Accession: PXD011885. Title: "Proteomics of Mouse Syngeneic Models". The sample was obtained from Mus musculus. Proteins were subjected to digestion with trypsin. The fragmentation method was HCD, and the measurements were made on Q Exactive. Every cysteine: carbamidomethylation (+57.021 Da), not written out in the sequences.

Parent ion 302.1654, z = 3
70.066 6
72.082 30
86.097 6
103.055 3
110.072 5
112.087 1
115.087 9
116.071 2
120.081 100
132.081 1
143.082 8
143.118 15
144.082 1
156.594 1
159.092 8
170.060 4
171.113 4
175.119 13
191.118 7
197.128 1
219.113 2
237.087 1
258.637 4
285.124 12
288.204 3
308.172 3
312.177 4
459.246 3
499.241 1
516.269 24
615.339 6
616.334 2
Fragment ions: 175.12 = y(1) +R, 312.18 = y(2) +H, 156.59 = y(2)²⁺, 459.25 = y(3) +F, 516.27 = y(4) +G, 258.64 = y(4)²⁺, 615.34 = y(5) +V, 308.17 = y(5)²⁺, 219.11 = b(2) +FA, 499.24 = y(4)-NH3, 191.12 = a(2), 115.09 = internal AA-CO, 143.08 = internal AA, 143.12 = internal AV-CO, 171.11 = internal AV, 72.08 = imm. V, 110.07 = imm. H, 112.09 = imm. R-NH3, 120.08 = imm. F
First choice: FAAVGFHR
Assignment confidence: confident
Elemental formula: C43H61N13O9
Theoretical neutral mass: 903.4715 Da
Precursor error: +3.1 ppm
Share of listed intensity explained: 82%
Bond coverage: 6 of 7
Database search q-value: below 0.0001
Order not fixed by the main ion series: F1-A2